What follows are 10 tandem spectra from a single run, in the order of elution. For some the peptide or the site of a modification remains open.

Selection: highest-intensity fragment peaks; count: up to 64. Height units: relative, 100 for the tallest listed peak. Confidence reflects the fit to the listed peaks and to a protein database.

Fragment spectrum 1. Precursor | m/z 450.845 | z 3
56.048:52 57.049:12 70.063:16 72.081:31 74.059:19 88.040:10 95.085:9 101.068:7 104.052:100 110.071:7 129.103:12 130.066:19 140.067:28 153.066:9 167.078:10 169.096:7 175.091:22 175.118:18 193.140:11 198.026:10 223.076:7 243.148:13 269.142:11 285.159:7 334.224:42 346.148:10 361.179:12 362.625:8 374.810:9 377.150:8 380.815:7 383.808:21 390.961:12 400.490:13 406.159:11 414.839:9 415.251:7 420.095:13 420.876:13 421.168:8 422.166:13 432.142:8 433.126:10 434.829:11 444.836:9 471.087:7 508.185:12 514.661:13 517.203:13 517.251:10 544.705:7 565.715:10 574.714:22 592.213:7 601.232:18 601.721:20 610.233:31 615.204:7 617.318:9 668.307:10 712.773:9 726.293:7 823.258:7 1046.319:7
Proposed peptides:
1. MADDEYVQGER plus a potassium ion in place of a proton (+37.956 Da), site not determined - 90%
What each peak is: y1 at 175.118, y3 at 361.179, y8++ at 517.203, y9++ at 574.714, y10++ at 610.233, y9-H2O++ at 565.715, y10-H2O++ at 601.232, y10-NH3++ at 601.721, a2 at 175.091, precursor-H2O+++ at 444.836, immonium V at 72.081, immonium D at 88.040, immonium M at 104.052

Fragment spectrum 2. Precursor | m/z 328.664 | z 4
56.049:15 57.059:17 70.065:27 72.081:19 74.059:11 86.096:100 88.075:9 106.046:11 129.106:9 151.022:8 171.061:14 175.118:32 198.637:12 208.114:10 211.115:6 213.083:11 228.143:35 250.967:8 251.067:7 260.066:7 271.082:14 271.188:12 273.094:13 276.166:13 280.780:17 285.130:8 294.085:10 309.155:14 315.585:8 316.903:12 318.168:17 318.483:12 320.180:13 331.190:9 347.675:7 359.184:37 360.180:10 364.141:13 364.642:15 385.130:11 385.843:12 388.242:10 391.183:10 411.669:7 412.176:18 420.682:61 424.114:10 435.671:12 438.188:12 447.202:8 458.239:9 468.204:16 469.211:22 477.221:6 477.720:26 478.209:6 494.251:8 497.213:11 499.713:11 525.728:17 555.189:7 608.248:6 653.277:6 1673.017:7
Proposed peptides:
1. RAMILEAQGER with a potassium ion in place of a proton (+37.956 Da) (unlocalised) - 90%
What each peak is: y1 at 175.118, y6++ at 364.141, y7++ at 420.682, y8++ at 477.221, b2 at 228.143, b3 at 359.184, y7-H2O++ at 411.669, y7-NH3++ at 412.176, b2-NH3 at 211.115, a3 at 331.190, immonium L/I at 86.096

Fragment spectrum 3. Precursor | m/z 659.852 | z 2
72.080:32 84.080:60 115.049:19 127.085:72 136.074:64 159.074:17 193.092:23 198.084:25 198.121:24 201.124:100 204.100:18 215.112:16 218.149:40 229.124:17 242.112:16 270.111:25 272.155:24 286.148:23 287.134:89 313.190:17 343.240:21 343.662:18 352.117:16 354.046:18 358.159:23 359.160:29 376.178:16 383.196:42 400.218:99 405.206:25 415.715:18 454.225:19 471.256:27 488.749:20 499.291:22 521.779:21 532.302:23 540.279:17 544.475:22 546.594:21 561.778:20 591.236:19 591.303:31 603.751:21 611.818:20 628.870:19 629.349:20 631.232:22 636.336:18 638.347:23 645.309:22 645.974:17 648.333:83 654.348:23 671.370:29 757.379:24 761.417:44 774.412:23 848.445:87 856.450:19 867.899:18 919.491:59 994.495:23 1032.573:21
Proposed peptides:
1. DK[Carbamyl]LASLGSVTER - 80%
2. [Carbamyl]-DKLASLGSVTER - 10%
Positional isomers that this scan does not fully resolve.
What each peak is (first sequence): y3 at 405.206, y5 at 591.303, y6 at 648.333, y7 at 761.417, y8 at 848.445, y9 at 919.491, y10 at 1032.573, b2 at 287.134, b3 at 400.218, b4 at 471.256, b6 at 671.370, y2-H2O at 286.148, y8-H2O++ at 415.715, b2-NH3 at 270.111, b3-NH3 at 383.196, b4-NH3 at 454.225, b5-H2O at 540.279, b6-NH3 at 654.348, int. AS at 159.074, int. SL at 201.124, immonium V at 72.080

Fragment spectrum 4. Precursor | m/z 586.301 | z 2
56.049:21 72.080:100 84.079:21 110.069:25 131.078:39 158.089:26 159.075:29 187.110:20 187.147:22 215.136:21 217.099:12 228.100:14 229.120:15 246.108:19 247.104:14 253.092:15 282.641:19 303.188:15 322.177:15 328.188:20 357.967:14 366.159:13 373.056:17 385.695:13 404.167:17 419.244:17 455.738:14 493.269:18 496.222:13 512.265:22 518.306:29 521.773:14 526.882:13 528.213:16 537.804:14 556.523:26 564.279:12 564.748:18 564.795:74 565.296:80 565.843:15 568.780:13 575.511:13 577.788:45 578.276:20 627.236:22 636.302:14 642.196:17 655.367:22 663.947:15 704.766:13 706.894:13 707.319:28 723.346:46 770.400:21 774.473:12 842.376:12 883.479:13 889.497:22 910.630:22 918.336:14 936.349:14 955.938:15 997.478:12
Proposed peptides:
1. [Carbamyl]-SGTLDHVMLR - 50%
2. something else - 50%
What each peak is: y3 at 419.244, y4 at 518.306, y5 at 655.367, y5++ at 328.188, y6 at 770.400, y6++ at 385.695, y7 at 883.479, b9 at 997.478, y9-H2O++ at 512.265, precursor-NH3++ at 577.788, immonium V at 72.080, immonium H at 110.069

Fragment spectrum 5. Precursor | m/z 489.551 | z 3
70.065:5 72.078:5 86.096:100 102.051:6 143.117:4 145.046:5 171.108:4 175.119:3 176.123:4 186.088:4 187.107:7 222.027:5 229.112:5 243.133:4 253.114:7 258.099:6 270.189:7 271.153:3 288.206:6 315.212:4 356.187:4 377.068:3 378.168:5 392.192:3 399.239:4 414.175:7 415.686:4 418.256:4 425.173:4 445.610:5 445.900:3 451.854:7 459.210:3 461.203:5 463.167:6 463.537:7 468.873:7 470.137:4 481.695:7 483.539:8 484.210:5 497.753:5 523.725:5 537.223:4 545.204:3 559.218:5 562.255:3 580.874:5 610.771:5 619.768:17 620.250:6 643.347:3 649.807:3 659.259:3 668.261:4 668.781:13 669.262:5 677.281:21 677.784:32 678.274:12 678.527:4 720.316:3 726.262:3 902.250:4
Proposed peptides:
1. IDDEEALPEELR and a calcium ion in place of two protons (+37.947 Da), position not fixed by the fragments - 90%
What each peak is: y1 at 175.119, y2 at 288.206, y5 at 643.347, y9++ at 562.255, y10++ at 619.768, y11++ at 677.281, y11+++ at 451.854, y3-H2O at 399.239, y10-H2O++ at 610.771, immonium P at 70.065, immonium L/I at 86.096, y11++ M+1 at 677.784

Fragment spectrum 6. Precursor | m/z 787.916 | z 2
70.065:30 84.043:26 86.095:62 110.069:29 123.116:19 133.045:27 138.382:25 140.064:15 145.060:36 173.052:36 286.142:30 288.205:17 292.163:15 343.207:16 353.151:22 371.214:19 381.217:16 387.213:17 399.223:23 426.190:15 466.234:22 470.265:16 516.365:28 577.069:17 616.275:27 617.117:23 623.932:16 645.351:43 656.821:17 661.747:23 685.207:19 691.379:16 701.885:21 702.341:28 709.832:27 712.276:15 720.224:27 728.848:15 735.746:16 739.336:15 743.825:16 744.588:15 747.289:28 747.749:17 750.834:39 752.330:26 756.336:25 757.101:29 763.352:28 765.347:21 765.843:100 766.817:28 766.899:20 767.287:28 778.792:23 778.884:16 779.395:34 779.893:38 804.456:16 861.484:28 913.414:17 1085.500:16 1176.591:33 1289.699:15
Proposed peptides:
1. [Carbamyl]-EILAEDGIGYKPAR - 90%
Elemental formula: C69H111N19O23 | Monoisotopic mass: 1573.8100 Da | Share of listed intensity explained: 32% | Bonds covered: 7 of 13 | Residues the ladder does not order: E5-D6, G7-I8, G9-K11, P12-R14
What each peak is: y3 at 343.207, y6 at 691.379, y8 at 861.484, y11 at 1176.591, y12 at 1289.699, y12++ at 645.351, y13++ at 701.885, b2 at 286.142, b3 at 399.223, b4 at 470.265, b3-H2O at 381.217, b12-NH3++ at 656.821, a1 at 145.060, precursor-NH3++ at 779.395, immonium P at 70.065, immonium E-H2O at 84.043, immonium L/I at 86.095, precursor-NH3++ M+1 at 779.893

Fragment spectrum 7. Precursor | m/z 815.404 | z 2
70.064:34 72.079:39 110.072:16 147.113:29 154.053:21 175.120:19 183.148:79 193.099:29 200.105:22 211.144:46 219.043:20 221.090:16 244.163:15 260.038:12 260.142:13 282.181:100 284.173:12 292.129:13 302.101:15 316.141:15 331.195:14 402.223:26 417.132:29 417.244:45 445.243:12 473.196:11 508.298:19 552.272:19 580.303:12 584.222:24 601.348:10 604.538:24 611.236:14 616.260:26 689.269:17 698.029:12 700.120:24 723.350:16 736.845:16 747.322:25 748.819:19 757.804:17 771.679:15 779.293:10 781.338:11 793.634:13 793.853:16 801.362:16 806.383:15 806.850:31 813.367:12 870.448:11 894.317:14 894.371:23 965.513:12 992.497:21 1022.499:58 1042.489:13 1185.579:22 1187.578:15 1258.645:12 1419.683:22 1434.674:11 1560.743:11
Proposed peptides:
1. PIAYYGYDSLGVSPK - 90%
Elemental formula: C77H112N16O23 | Monoisotopic mass: 1628.8086 Da | Share of listed intensity explained: 35% | Bonds covered: 8 of 14 | Residues the ladder does not order: P1-I2, Y7-V12
What each peak is: y1 at 147.113, y2 at 244.163, y3 at 331.195, y9 at 965.513, y10 at 1022.499, y11 at 1185.579, y13 at 1419.683, b2 at 211.144, b3 at 282.181, b4 at 445.243, a2 at 183.148, immonium P at 70.064, immonium V at 72.079

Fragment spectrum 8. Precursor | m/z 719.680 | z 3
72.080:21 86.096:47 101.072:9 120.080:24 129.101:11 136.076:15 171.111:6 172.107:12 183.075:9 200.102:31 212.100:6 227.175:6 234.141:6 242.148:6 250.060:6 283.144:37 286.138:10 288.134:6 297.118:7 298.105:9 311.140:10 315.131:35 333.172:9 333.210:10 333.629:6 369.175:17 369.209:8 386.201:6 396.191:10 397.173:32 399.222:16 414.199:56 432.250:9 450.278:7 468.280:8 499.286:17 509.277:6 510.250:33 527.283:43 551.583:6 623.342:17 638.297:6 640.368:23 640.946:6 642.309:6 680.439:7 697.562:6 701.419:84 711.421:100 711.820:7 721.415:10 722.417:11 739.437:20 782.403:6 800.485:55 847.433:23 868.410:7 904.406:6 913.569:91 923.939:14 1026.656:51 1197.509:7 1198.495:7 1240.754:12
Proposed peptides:
1. FYIEDKNDDGLGACAIVEGK - 55%
2. something else - 45%
What each peak is: y3 at 333.172, y4 at 432.250, y9 at 847.433, y11++ at 509.277, y18++ at 923.939, b2 at 311.140, b10 at 1197.509, y1-H2O at 129.101, b17-NH3++ at 904.406, a2 at 283.144, immonium V at 72.080, immonium L/I at 86.096, immonium F at 120.080, immonium Y at 136.076

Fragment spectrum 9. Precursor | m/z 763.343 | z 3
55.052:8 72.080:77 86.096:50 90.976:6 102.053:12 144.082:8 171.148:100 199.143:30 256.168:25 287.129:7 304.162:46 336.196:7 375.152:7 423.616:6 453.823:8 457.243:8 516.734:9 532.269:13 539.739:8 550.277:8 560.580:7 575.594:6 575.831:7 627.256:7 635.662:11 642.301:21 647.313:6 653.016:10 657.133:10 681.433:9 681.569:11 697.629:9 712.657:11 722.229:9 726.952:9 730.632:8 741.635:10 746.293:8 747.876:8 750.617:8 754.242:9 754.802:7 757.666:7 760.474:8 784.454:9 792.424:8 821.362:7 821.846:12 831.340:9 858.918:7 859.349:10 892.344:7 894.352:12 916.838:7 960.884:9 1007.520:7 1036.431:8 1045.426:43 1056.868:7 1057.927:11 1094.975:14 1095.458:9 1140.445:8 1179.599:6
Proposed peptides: not identified

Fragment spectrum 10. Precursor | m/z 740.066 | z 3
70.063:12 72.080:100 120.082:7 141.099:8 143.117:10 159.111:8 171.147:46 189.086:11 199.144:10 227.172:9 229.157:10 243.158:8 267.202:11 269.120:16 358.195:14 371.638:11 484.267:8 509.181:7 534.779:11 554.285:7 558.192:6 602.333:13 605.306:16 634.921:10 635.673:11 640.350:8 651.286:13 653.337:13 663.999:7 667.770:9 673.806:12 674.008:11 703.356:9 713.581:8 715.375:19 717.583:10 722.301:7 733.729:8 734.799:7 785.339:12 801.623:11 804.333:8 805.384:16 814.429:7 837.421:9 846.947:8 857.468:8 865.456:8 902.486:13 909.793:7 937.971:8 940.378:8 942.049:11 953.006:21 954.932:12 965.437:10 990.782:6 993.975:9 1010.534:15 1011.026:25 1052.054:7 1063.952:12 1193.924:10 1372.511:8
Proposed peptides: not identified

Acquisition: Source species: Haloferax mediterranei ATCC 33500. Recorded for this sample: strain: R-4 (ATCC 33500); material: membrane fraction (detergent micelles); genotype: wild type; treatment: anaerobic with 50 mM nitrate (denitrifying); time: 6 days anaerobic incubation; medium: 20% salt water with 0.5% yeast extract; extract: Triton X-100 solubilised membrane proteins; method: reversed-phase peptide LC, positive ESI QTOF, Auto MS/MS. The proteins were cleaved with trypsin. Dissociation method: CID.